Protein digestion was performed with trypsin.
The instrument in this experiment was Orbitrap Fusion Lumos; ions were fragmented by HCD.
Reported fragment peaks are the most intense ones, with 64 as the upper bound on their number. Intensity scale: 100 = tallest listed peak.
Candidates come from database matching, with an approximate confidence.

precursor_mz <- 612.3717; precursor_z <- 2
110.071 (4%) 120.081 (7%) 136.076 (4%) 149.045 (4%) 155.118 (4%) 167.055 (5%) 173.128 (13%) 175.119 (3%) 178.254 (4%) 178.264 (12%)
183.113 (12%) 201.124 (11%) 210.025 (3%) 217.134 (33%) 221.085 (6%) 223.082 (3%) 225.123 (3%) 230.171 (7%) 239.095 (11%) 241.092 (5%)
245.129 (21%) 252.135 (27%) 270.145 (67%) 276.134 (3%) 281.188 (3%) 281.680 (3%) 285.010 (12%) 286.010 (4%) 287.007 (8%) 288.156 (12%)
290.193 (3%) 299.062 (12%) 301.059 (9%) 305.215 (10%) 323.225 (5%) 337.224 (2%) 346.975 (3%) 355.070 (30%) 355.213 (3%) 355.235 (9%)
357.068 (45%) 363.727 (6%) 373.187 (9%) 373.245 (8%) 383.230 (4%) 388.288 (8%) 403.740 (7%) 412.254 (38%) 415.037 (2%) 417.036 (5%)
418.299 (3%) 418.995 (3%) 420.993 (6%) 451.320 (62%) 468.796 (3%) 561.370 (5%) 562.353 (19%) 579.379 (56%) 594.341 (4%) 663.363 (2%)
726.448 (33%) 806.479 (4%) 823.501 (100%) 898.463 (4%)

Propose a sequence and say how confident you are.
- LSSLPFQK[TMTpro] [secure]

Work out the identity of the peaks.
y(1)	451.320
y(2)	579.379
y(3)	726.448
y(4)	823.501
y(4)^2	412.254
y(5)^2	468.796
b(2)	201.124
b(3)	288.156
y(2)-H2O	561.370
y(2)-NH3	562.353
y(4)-NH3	806.479
y(4)-NH3^2	403.740
b(2)-H2O	183.113
b(3)-H2O	270.145
b(4)-H2O	383.230
a(2)	173.128
int. PF-CO	217.134
int. PF	245.129
int. FQ	276.134
int. PFQ	373.187
imm F	120.081
tag ion	305.215